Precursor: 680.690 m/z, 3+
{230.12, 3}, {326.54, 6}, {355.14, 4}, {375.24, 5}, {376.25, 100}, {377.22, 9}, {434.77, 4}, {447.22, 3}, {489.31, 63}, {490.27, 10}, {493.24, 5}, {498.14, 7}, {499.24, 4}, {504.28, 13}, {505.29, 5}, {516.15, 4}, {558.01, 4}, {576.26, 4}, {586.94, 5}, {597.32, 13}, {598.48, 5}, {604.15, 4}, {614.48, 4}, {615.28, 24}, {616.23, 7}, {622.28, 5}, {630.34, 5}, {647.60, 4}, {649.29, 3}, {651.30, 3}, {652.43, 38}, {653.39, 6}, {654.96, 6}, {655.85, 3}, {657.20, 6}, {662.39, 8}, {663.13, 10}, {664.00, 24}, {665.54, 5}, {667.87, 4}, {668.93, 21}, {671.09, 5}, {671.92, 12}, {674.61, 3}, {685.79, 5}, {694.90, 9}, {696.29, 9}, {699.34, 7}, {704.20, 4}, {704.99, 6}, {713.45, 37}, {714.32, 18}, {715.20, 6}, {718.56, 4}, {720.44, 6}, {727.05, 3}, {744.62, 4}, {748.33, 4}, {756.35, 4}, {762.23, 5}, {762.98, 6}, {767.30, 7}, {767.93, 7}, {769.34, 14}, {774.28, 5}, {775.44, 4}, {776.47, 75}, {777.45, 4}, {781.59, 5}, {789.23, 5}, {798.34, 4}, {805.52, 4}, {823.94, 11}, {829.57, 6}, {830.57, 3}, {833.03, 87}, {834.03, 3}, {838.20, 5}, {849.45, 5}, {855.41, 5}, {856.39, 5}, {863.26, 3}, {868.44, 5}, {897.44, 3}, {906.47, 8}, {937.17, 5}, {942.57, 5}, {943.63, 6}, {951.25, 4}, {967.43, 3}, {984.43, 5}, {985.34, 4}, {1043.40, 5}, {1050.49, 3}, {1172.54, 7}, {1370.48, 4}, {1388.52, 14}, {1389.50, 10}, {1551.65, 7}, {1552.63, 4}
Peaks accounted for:
y1	376.25
y2	489.31
y3	652.43
y5	868.44
y5(2+)	434.77
y9(2+)	664.00
y10(2+)	713.45
y11(2+)	762.98
y14(2+)	906.47
b5	516.15
b6	615.28
b10	1043.40
b11	1172.54
b12(2+)	630.34
b13	1388.52
b13(2+)	694.90
b14	1551.65
b14(2+)	776.47
b15(2+)	833.03
b5-H2O	498.14
b7-H2O	696.29
b15-H2O(2+)	823.94
b6-H2O or y8-H2O(2+)	597.32
y1+i	377.22
y2+i	490.27
b6+i	616.23
y3+i	653.39
b13+i	1389.50
b14+i	1552.63
ID: EVSEAVVDTLESEYLK[+229.1629] (99%)
Modifications: a TMT 6/10/11-plex tag on K16
Explained intensity: 61%
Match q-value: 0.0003

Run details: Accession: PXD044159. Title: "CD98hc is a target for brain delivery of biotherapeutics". Biological source: Homo sapiens. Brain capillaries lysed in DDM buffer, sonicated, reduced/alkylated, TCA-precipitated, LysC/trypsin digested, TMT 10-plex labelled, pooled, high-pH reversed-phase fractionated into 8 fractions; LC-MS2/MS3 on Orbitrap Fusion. Protein cleavage by trypsin. Instrument: Orbitrap Fusion; fragmentation: CID. Fragment m/z values are accurate only to about 0.5.